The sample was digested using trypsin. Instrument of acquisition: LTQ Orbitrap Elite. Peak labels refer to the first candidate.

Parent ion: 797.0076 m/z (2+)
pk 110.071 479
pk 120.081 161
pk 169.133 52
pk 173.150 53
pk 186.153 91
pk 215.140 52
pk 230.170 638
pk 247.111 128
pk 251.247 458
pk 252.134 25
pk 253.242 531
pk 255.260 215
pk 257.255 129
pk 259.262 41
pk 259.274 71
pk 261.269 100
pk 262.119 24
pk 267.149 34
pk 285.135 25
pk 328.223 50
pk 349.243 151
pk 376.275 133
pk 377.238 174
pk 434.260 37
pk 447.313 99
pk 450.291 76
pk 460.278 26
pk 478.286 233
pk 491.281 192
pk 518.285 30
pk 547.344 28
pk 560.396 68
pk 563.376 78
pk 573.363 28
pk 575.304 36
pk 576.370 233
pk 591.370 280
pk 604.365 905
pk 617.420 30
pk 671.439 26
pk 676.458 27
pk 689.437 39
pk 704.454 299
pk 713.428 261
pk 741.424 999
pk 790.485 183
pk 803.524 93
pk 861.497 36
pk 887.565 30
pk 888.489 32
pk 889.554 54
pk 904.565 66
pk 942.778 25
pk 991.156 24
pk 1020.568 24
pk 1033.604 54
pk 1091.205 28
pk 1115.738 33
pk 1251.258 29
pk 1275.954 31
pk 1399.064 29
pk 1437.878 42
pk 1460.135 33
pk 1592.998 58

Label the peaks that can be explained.
  376.275 y1
  447.313 y2
  560.396 y3
  689.437 y4
  790.485 y5
  889.554 y6
  377.238 b1
  478.286 b2
  591.370 b3
  704.454 b4
  803.524 b5
  904.565 b6
  1033.604 b7
  460.278 b2-H2O
  573.363 b3-H2O
  349.243 a1
  450.291 a2
  563.376 a3
  676.458 a4
  1592.998 p
  328.223 int TLL
  120.081 Imm-F
  230.170 intact tag

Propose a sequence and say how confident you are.
[TMT6plex]-FTLLVTELAK[TMT6plex]
Probability correct: 99%
Alternatives: nothing close